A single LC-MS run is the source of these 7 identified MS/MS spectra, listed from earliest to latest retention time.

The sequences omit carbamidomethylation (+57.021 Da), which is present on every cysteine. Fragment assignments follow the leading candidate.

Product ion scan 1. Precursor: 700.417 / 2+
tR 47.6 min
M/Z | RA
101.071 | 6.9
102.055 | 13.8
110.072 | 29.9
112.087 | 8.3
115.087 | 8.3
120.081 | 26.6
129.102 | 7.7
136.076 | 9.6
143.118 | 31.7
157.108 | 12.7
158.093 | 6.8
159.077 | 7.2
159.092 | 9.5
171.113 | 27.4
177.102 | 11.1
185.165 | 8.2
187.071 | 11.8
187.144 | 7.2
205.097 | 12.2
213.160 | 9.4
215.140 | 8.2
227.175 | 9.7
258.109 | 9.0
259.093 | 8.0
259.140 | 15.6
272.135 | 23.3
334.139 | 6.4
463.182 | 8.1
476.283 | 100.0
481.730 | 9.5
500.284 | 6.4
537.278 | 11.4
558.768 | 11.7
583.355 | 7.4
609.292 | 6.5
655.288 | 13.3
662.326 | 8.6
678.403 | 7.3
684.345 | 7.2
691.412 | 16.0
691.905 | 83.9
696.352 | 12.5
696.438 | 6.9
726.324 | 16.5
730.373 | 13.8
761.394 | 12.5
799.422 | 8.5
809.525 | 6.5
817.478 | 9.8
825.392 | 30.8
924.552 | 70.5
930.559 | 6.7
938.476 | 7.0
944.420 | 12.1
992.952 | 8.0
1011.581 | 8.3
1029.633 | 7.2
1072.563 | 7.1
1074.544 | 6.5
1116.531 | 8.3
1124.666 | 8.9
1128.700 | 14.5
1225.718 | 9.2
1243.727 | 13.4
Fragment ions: {"476.28": "y4", "817.48": "y7 +LLD", "930.56": "y8 +I", "1029.63": "y9 +V", "1128.70": "y10 +V", "1243.73": "y11 +D", "272.14": "b2 +RD", "583.36": "b5 +VVI", "696.44": "b6 +L", "809.53": "b7 +L", "924.55": "b8 +D", "1011.58": "b9 +S", "1124.67": "b10 +I", "1225.72": "b11 +T", "157.11": "y1-H2O", "158.09": "y1-NH3", "259.14": "y2-NH3", "691.41": "precursor-H2O^2", "691.91": "precursor-NH3^2", "185.17": "internal VI-CO", "187.14": "internal IT-CO", "213.16": "internal VI", "215.14": "internal IT", "227.18": "internal IL", "112.09": "imm R-NH3"}
Sequence: RDVVILLDSITR
Reliability: 99%
Explained intensity: 50% | Stretches of unproven order: none

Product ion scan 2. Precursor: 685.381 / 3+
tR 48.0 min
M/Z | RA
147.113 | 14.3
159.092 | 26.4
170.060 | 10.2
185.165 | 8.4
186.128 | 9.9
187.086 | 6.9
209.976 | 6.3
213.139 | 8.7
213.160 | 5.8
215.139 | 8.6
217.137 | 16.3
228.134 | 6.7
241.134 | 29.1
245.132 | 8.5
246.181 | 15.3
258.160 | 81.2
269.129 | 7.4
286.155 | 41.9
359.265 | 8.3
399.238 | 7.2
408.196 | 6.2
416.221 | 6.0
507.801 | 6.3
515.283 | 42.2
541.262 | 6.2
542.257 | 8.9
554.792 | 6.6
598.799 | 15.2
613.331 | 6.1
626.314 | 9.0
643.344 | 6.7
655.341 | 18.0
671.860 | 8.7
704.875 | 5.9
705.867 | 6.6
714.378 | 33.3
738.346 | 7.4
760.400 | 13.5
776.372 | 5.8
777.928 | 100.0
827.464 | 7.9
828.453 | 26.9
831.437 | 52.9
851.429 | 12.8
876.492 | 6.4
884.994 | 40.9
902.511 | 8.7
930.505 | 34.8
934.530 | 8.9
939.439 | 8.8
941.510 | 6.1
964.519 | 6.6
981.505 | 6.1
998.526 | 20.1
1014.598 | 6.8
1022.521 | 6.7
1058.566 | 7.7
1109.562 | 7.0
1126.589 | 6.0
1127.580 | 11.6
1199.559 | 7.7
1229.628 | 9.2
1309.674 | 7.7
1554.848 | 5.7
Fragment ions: {"147.11": "y1 +K", "246.18": "y2 +V", "359.27": "y3 +L", "1014.60": "y8", "507.80": "y8^2", "1554.85": "y14", "777.93": "y14^2", "828.45": "y15^2 +T", "884.99": "y16^2 +L", "934.53": "y17^2 +V", "286.16": "b2 +WV", "399.24": "b3 +L", "258.16": "a2", "185.17": "internal VL-CO", "213.16": "internal VL", "215.14": "internal LT", "541.26": "internal PGASLD", "159.09": "imm W"}
Sequence: WVLTPGASLDQREEILVK
Reliability: 90%
Explained intensity: 43% | Stretches of unproven order: P5-D10, Q11-I15
Apparently also in the isolation window: DLREVFAVQGNLAQPAAEK/3 at m/z 686.03, with y5 515.28, b5 613.33, y6 643.34, y7 714.38, b6 760.40, y8 827.46, b7 831.44, b8 930.51, y9 941.51, y10 998.53, b9 1058.57, y11 1126.59, b11 1229.63

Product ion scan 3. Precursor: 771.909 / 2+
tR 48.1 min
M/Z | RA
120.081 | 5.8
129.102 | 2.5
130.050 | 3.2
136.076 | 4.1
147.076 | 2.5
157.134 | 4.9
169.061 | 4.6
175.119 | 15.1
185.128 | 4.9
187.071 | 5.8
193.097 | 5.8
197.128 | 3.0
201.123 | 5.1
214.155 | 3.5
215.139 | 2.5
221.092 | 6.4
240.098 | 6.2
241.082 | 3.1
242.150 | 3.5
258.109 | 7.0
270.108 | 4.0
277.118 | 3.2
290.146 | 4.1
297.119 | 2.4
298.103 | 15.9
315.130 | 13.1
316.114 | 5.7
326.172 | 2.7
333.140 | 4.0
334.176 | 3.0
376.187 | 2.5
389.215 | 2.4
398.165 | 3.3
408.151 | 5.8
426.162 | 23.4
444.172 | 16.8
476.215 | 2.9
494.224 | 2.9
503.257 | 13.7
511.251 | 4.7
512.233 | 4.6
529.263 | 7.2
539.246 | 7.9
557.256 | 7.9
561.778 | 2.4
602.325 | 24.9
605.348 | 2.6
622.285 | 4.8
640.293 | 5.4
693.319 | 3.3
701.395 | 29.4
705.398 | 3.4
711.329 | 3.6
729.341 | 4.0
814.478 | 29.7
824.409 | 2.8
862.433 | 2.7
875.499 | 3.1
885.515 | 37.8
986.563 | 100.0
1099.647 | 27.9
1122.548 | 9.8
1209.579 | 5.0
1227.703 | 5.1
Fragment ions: {"175.12": "y1 +R", "290.15": "y2 +D", "389.22": "y3 +V", "503.26": "y4 +N", "602.33": "y5 +V", "701.40": "y6 +V", "814.48": "y7 +L", "885.52": "y8 +A", "986.56": "y9 +T", "1099.65": "y10 +I", "1227.70": "y11 +Q", "187.07": "b2 +EG", "316.11": "b3 +E", "444.17": "b4 +Q", "557.26": "b5 +I", "729.34": "b7 +TA", "605.35": "y11-H2O^2", "169.06": "b2-H2O", "298.10": "b3-H2O", "426.16": "b4-H2O", "539.25": "b5-H2O", "640.29": "b6-H2O", "711.33": "b7-H2O", "824.41": "b8-H2O", "529.26": "a5", "157.13": "internal AL-CO", "185.13": "internal AL", "197.13": "internal IT-H2O", "214.16": "internal QI-CO", "215.14": "internal IT", "240.10": "internal EQ-H2O", "242.15": "internal QI", "258.11": "internal EQ", "297.12": "internal GEQ-H2O", "315.13": "internal GEQ"}
Sequence: EGEQITALVVNVDR
Reliability: 99%
Explained intensity: 80% | Stretches of unproven order: E1-G2

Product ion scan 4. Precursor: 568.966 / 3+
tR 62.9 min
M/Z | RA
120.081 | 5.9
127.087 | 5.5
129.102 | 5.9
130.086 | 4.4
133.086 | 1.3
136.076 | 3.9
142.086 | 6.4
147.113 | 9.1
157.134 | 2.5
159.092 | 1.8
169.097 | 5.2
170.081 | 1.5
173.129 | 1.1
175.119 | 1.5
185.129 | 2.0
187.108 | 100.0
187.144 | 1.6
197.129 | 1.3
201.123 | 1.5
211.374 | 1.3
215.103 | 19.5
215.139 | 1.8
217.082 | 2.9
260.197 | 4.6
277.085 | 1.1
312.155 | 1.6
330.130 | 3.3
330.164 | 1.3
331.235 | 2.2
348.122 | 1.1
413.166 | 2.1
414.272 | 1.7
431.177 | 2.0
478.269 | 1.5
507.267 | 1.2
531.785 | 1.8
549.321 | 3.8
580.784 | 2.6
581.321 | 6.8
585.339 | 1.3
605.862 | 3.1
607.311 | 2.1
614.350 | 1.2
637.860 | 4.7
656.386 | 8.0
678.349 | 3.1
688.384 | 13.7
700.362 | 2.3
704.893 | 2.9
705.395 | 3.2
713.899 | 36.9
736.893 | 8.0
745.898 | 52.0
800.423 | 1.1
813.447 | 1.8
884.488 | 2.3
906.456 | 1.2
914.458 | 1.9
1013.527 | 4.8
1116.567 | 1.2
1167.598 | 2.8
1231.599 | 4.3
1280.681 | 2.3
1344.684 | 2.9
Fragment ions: {"147.11": "y1 +K", "260.20": "y2 +I", "331.24": "y3 +A", "478.27": "y4 +M[+15.9949]", "607.31": "y5 +E", "678.35": "y6 +A", "906.46": "y8 +DL", "531.79": "y9^2 +R", "581.32": "y10^2 +V", "637.86": "y11^2 +I", "688.38": "y12^2 +T", "745.90": "y13^2 +D", "215.10": "b2 +DV", "330.13": "b3 +D", "431.18": "b4 +T", "914.46": "b8", "129.10": "y1-H2O", "130.09": "y1-NH3", "414.27": "y4-CH4SO", "614.35": "y6-CH4SO", "549.32": "y10-CH4SO^2", "605.86": "y11-CH4SO^2", "656.39": "y12-CH4SO^2", "713.90": "y13-CH4SO^2", "736.89": "y13-H2O^2", "413.17": "b4-H2O", "187.11": "a2", "157.13": "internal LA-CO", "185.13": "internal LA", "187.14": "internal TI-CO", "197.13": "internal TI-H2O", "215.14": "internal TI", "217.08": "internal DT", "277.09": "internal EM[+15.9949]", "312.16": "internal DTI-H2O", "330.16": "internal DTI", "348.12": "internal AEM[+15.9949]"}
Sequence: DVDTIVRDLAEM[+15.9949]AIK
Reliability: 99%
Explained intensity: 81% | Stretches of unproven order: D1-V2

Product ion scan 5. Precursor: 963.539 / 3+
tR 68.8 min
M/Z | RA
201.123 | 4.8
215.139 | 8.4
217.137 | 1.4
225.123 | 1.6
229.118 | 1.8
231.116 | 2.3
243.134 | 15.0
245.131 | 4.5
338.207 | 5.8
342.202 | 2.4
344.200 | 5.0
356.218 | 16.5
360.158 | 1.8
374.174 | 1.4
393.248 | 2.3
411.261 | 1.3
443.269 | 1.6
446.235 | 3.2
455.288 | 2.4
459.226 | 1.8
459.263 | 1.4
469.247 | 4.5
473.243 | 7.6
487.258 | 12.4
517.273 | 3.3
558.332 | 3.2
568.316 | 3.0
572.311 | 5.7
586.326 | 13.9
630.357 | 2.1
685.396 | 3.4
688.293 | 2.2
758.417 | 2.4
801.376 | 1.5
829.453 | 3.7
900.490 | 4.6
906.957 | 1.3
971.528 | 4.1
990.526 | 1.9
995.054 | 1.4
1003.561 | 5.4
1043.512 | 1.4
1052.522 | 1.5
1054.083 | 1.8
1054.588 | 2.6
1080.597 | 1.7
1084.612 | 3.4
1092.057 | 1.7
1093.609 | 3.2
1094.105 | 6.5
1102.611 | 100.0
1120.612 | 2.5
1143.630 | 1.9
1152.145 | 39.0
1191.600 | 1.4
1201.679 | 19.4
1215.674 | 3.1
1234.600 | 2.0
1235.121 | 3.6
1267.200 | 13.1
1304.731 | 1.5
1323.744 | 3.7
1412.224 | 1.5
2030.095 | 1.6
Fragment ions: {"446.24": "y4", "517.27": "y5 +A", "630.36": "y6 +I", "758.42": "y7 +Q", "829.45": "y8 +A", "900.49": "y9 +A", "971.53": "y10 +A", "1084.61": "y11 +L", "1003.56": "y20^2", "1054.08": "y21^2 +T", "1102.61": "y22^2 +P", "1152.15": "y23^2 +V", "1201.68": "y24^2 +V", "1267.20": "y25^2 +M", "1323.74": "y26^2 +I", "243.13": "b2 +EI", "356.22": "b3 +I", "487.26": "b4 +M", "586.33": "b5 +V", "685.40": "b6 +V", "995.05": "b19^2", "1093.61": "y22-H2O^2", "1094.11": "y22-NH3^2", "1143.63": "y23-NH3^2", "225.12": "b2-H2O", "338.21": "b3-H2O", "469.25": "b4-H2O", "568.32": "b5-H2O", "215.14": "a2", "459.26": "a4", "558.33": "a5", "217.14": "internal IM-CO", "231.12": "internal MV", "245.13": "internal IM", "342.20": "internal ELV", "344.20": "internal IMV", "443.27": "internal IMVV", "455.29": "internal ELVL", "1054.59": "y21^2 isotope"}
Sequence: EIIMVVPTPGGVRNELVLAAAQIAGVDR
Reliability: 99%
Explained intensity: 85% | Stretches of unproven order: E1-I2, P9-V17, G25-R28

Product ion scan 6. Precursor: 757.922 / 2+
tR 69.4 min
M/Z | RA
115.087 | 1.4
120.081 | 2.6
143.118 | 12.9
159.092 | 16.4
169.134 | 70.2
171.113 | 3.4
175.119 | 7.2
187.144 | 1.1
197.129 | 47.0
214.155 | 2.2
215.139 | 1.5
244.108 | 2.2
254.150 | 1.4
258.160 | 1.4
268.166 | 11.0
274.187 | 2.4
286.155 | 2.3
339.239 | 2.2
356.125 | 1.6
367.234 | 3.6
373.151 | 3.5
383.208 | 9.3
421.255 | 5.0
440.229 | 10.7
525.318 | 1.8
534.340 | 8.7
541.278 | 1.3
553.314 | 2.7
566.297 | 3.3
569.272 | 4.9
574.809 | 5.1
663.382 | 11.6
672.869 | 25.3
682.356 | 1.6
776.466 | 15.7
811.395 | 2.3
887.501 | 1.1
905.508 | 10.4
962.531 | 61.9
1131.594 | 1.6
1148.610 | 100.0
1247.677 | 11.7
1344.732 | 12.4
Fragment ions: {"175.12": "y1 +R", "274.19": "y2 +V", "421.26": "y3 +F", "534.34": "y4 +L", "663.38": "y5 +E", "776.47": "y6 +I", "905.51": "y7 +E", "962.53": "y8 +G", "1148.61": "y9 +W", "574.81": "y9^2", "1247.68": "y10 +V", "1344.73": "y11 +P", "672.87": "y11^2", "171.11": "b2 +GI", "268.17": "b3 +P", "367.23": "b4 +V", "553.31": "b5 +W", "887.50": "y7-H2O", "566.30": "y9-NH3^2", "143.12": "a2", "339.24": "a4", "525.32": "a5", "169.13": "internal PV-CO", "197.13": "internal PV", "244.11": "internal WG", "258.16": "internal VW-CO", "286.16": "internal VW", "373.15": "internal WGE", "383.21": "internal PVW", "440.23": "internal PVWG", "569.27": "internal PVWGE", "682.36": "internal PVWGEI", "120.08": "imm F", "159.09": "imm W"}
Sequence: GIPVWGEIELFVR
Reliability: 99%
Explained intensity: 97% | Stretches of unproven order: G1-I2

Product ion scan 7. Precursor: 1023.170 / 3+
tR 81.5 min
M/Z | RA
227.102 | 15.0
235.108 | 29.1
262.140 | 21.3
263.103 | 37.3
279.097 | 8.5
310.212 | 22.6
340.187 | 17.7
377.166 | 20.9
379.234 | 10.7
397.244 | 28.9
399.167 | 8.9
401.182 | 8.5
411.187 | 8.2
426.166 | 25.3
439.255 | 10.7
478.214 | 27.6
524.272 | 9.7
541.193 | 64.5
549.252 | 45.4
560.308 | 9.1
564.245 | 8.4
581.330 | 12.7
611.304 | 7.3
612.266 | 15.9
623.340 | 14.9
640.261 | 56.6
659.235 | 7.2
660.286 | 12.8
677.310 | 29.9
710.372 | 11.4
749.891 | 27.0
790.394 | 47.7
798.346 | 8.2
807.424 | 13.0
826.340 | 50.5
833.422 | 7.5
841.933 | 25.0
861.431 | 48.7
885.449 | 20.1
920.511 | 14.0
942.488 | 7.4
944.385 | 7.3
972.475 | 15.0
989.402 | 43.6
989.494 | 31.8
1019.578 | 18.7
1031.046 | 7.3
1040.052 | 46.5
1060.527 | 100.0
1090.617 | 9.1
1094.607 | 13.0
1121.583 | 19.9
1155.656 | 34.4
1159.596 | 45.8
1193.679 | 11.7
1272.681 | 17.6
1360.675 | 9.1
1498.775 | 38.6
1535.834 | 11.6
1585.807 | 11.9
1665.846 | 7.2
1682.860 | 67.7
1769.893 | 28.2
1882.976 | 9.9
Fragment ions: {"262.14": "y2 +DK", "377.17": "y3 +D", "478.21": "y4 +T", "549.25": "y5 +A", "677.31": "y6 +Q", "790.39": "y7 +L", "861.43": "y8 +A", "989.49": "y9 +Q", "1060.53": "y10 +A", "1159.60": "y11 +V", "1272.68": "y12 +L", "1498.78": "y14 +PE", "749.89": "y14^2", "1585.81": "y15 +S", "1682.86": "y16 +P", "841.93": "y16^2", "1769.89": "y17 +S", "885.45": "y17^2", "1882.98": "y18 +L", "1040.05": "y20^2 +PV", "1121.58": "y21^2 +Y", "263.10": "b2 +DF", "426.17": "b3 +Y", "541.19": "b4 +D", "640.26": "b5 +V", "826.34": "b6 +W", "989.40": "b7 +Y", "660.29": "y6-NH3", "1665.85": "y16-NH3", "833.42": "y16-NH3^2", "1031.05": "y20-H2O^2", "235.11": "a2", "612.27": "a5", "798.35": "a6", "227.10": "internal PE", "279.10": "internal YD", "310.21": "internal PVL", "340.19": "internal PEL", "397.24": "internal PVLS", "401.18": "internal DVW", "411.19": "internal PSPE", "439.26": "internal PELV", "524.27": "internal PSPEL", "564.25": "internal YDVW", "581.33": "internal PVLSPS", "623.34": "internal PSPELV"}
Sequence: DFYDVWYPVLSPSPELVAQALQATDDK
Reliability: 99%
Explained intensity: 85% | Stretches of unproven order: D1-F2, P8-V9, P14-E15, D26-K27

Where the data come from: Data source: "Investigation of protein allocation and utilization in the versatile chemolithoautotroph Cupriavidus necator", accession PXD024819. The analysed material came from Cupriavidus necator H16. Protease used: trypsin. Instrument: Q Exactive HF; fragmentation: HCD.